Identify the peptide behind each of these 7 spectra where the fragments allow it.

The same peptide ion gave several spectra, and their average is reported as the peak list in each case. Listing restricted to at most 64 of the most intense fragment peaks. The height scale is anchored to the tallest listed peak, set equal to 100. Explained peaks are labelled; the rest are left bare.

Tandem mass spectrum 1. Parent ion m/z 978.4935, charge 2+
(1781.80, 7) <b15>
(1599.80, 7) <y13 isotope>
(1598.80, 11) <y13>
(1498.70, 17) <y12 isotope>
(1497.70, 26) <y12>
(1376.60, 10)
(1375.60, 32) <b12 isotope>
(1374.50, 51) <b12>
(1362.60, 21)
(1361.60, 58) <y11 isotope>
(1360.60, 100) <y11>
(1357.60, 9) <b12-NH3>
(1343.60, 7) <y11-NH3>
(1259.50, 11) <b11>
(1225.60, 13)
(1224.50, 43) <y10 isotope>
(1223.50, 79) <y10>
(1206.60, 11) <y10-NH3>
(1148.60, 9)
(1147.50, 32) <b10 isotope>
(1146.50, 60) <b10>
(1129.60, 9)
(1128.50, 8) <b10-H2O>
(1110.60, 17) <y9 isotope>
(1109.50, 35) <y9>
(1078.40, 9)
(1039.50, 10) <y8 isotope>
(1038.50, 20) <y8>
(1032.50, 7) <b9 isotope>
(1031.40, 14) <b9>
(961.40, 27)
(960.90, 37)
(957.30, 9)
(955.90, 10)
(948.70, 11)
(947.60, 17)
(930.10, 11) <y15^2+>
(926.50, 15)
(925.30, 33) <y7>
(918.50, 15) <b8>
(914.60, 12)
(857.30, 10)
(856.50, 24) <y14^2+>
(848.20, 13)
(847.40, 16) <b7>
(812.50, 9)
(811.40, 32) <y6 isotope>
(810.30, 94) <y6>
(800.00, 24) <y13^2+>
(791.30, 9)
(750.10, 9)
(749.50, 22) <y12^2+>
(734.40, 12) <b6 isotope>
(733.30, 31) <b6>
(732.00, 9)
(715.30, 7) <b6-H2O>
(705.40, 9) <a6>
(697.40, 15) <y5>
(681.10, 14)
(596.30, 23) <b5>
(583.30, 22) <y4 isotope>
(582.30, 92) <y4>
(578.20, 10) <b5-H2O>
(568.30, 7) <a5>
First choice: PFITHHNALDLDMYLR - 99%
PTMs: none
Order not fixed by the main ion series: M13-L15

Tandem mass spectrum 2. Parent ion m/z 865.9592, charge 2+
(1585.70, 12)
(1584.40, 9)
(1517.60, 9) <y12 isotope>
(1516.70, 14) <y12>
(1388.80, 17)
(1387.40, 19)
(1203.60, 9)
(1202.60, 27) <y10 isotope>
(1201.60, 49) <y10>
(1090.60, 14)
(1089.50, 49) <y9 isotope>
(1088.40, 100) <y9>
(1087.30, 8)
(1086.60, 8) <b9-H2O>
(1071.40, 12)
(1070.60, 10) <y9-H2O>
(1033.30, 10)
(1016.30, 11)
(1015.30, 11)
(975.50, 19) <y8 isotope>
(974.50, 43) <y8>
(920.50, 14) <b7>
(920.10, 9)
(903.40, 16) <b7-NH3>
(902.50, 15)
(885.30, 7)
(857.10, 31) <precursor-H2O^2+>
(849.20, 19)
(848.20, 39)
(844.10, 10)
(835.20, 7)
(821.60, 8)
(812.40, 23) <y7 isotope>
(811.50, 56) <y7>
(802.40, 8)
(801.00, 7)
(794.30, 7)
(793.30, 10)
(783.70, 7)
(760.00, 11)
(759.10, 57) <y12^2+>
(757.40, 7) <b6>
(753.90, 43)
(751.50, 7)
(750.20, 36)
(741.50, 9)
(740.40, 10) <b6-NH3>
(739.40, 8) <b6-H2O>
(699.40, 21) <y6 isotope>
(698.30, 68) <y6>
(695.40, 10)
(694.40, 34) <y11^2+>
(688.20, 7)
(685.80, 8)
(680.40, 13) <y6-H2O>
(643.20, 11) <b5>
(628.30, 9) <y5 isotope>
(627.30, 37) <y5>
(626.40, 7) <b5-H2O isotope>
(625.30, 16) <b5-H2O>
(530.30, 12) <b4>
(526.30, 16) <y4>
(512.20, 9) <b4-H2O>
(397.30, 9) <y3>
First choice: TIEWLNYIATELHK - 99%
PTMs: none
Taxon: Escherichia coli
Order not fixed by the main ion series: T1-I2, L12-K14

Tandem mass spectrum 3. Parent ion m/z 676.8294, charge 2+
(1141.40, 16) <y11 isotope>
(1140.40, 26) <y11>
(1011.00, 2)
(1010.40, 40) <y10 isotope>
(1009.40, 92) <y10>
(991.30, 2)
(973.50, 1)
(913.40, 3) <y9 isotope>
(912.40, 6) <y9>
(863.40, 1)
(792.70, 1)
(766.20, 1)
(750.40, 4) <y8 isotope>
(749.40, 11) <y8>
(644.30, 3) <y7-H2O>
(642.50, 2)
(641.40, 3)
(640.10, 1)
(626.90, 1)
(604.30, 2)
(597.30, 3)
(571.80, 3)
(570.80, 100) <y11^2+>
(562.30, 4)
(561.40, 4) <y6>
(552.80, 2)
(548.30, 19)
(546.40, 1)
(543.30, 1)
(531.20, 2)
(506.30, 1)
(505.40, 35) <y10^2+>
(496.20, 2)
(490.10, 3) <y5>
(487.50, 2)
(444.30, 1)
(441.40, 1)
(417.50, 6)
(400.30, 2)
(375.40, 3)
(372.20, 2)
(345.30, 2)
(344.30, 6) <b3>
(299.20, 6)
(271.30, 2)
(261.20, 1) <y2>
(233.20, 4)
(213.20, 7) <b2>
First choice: VIMPYSTADGGNK - 99%
PTMs: none
Taxon: Escherichia coli
Order not fixed by the main ion series: V1-I2, S6-T7, D9-G11, N12-K13

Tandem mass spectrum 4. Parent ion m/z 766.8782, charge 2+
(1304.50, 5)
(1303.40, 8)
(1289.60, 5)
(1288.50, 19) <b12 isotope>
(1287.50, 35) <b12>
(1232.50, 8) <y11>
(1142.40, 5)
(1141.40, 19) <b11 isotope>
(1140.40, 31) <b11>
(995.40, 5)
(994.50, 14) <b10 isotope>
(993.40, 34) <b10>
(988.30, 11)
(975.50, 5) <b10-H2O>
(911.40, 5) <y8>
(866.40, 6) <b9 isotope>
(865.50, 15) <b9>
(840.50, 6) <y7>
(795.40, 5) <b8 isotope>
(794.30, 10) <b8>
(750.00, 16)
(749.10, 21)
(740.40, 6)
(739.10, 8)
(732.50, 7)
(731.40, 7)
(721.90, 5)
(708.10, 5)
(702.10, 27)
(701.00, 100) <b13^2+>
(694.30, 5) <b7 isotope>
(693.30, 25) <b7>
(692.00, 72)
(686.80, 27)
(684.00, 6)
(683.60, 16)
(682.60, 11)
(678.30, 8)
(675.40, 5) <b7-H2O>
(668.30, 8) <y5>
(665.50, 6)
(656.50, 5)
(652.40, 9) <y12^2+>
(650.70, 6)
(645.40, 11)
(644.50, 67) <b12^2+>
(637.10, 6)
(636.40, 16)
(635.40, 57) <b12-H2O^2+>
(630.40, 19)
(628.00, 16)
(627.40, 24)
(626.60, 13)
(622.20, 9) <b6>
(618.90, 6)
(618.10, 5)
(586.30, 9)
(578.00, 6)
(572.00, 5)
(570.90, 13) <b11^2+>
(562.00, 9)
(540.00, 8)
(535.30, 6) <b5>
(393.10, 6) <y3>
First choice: TQAPHSATAQFFIN - 99%
PTMs: none
Taxon: Escherichia coli
Order not fixed by the main ion series: T1-Q2, P4-H5

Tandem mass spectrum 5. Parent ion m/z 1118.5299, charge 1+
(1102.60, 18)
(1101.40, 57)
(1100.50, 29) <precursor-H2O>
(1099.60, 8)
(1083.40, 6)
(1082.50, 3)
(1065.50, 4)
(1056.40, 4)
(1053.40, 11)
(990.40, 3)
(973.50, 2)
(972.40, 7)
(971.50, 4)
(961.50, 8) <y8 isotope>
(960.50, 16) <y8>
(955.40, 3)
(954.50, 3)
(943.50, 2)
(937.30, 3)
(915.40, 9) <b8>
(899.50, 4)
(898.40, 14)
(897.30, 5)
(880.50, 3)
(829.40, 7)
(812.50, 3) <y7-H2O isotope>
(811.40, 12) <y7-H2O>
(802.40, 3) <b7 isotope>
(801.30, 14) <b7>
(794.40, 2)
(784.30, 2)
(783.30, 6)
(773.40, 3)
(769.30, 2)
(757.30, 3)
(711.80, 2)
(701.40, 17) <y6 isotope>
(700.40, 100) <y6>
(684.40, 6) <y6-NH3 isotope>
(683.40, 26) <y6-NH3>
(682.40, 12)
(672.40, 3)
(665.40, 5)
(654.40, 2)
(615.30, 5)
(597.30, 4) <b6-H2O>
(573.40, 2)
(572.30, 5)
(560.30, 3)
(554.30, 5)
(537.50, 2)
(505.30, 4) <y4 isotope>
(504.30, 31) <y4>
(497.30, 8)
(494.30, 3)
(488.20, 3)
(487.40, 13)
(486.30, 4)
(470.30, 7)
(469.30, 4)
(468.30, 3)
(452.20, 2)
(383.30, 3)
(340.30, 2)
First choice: SAMEPVWNGK - 99%
PTMs: none
Taxon: Escherichia coli
Order not fixed by the main ion series: S1-A2, M3-E4, P5-V6, G9-K10

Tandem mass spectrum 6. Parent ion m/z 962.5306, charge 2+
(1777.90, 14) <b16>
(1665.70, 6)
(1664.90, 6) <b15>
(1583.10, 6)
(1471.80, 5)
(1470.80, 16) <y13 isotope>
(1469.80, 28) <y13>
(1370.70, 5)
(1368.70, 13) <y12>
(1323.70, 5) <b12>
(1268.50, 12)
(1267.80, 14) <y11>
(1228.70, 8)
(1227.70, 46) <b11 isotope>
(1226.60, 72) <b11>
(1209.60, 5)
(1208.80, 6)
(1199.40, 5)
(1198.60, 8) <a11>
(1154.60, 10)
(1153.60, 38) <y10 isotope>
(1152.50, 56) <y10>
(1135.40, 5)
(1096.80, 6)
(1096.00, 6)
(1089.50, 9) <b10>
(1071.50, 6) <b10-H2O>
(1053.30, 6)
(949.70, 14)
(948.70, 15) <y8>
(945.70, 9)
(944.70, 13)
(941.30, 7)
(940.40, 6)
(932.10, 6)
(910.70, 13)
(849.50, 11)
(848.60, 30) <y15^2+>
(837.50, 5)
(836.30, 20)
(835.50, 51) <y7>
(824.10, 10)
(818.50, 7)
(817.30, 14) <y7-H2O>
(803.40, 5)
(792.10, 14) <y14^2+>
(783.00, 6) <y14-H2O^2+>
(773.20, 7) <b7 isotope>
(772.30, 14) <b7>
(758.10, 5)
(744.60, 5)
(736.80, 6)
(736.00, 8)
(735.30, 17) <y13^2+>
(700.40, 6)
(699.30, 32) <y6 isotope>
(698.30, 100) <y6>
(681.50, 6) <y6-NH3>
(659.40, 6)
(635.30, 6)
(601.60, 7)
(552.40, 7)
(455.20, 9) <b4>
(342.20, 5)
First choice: VELITTDGFLHPNQVLK - 99%
PTMs: none
Taxon: Escherichia coli
Order not fixed by the main ion series: V1-E2, G8-F9, N13-V15

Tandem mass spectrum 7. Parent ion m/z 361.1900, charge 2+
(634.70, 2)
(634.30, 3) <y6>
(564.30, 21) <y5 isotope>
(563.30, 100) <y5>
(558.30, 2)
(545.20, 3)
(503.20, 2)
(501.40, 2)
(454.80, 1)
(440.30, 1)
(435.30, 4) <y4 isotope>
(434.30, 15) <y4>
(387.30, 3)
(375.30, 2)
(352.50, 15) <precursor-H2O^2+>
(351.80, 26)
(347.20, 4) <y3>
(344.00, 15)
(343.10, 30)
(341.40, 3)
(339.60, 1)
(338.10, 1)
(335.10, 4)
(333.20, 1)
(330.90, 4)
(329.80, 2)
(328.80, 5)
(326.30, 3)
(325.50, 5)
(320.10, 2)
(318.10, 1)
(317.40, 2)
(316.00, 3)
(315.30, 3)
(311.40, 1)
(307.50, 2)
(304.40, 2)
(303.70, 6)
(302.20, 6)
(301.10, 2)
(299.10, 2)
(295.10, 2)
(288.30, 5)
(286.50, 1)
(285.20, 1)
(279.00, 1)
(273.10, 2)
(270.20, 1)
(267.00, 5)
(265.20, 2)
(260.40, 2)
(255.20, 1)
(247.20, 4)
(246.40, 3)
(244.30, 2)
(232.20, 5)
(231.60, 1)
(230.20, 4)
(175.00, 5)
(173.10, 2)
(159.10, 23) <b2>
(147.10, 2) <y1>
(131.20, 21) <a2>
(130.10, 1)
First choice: SAESSLK - 65%; SAESSIK - 35%

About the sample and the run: The sample originates from Escherichia coli. Method used for fragmentation: CID. Fragment m/z values are accurate only to about 0.5.